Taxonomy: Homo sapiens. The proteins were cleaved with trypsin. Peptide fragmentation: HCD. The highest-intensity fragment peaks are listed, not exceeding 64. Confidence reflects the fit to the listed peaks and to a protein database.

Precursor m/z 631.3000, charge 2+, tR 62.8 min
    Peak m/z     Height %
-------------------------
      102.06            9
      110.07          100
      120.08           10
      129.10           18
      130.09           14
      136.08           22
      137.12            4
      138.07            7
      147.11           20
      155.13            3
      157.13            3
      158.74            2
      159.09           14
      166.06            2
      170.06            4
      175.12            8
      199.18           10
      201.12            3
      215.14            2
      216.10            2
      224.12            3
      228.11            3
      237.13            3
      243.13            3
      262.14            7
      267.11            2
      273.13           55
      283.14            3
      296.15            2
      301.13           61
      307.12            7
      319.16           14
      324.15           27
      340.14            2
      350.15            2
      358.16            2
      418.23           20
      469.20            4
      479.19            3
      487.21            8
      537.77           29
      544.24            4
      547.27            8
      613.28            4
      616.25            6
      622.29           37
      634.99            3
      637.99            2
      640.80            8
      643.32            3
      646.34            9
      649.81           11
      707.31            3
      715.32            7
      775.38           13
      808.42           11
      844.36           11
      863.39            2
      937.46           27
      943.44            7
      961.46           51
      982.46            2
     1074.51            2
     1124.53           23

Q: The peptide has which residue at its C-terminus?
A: Residue: lysine (K).

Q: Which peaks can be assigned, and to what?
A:
ion	m/z
imm E	102.06
imm H	110.07
y1-18	129.10
y1-17	130.09
imm Y	136.08
y1	147.11
imm W	159.09
y2	262.14
a2	273.13
b2	301.13
y3	319.16
int YW	350.15
y4	418.23
b3-18	469.20
int YWE	479.19
b3	487.21
int WEVE	544.24
y5	547.27
b4	616.25
precursor-18(2+)	622.29
y6	646.34
b5	715.32
y7	775.38
b6	844.36
b7	943.44
y8	961.46
y9	1124.53

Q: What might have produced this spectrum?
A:
1) HYWEVEVGDK	0.85

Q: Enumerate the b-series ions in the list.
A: b2, b3, b4, b5, b6 and b7.

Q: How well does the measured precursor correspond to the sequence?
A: From the calculated m/z, 631.2960, an error of +6.3 ppm follows.